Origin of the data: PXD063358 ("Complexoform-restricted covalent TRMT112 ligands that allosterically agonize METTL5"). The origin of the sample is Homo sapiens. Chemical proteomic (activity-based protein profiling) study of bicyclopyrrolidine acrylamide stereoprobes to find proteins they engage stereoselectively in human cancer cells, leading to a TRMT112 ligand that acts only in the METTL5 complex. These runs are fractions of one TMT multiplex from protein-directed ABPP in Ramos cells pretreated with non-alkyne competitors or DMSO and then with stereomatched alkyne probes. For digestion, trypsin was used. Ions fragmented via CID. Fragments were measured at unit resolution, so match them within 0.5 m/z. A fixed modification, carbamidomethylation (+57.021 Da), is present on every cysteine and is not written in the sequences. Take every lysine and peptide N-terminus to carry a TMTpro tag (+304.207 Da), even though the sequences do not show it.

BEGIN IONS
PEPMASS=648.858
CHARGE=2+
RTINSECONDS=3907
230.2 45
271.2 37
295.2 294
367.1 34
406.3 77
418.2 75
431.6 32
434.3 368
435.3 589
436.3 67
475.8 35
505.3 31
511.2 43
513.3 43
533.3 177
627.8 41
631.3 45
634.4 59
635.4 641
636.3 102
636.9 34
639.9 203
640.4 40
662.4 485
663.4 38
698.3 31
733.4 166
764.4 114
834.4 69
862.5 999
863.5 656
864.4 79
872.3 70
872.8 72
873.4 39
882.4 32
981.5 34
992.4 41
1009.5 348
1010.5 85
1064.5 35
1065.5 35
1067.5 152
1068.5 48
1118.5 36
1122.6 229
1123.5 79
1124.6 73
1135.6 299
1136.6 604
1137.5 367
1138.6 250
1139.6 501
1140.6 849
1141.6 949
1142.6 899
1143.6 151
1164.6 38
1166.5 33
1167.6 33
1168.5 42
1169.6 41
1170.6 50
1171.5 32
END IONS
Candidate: EVEAEFLR
Confidence: 0.99
Mods: only the fixed ones; Formula: C52[13C]7H94N12[15N]2O18; Theoretical neutral mass: 1295.7046 Da; Intensity explained: 47%; Cleavages seen: 7 of 7; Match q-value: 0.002; Protein match: Inositol 1,4,5-triphosphate receptor associated 2 (IRAG2, Q12912); Organism: Homo sapiens; Order not shown by the fragments: none
Assigned peaks: 435.3 = y3, 635.4 = y5, 764.4 = y6, 863.5 = y7, 434.3 = b1, 533.3 = b2, 662.4 = b3, 733.4 = b4, 862.5 = b5, 1009.5 = b6, 1122.6 = b7, 271.2 = y2-NH3, 418.2 = y3-NH3, 406.3 = a1, 505.3 = a2, 634.4 = a3, 834.4 = a5, 981.5 = a6, 639.9 = parent-H2O++, 436.3 = y3 isotope, 636.3 = y5 isotope, 663.4 = b3 isotope, 864.4 = y7 isotope, 1010.5 = b6 isotope, 1123.5 = b7 isotope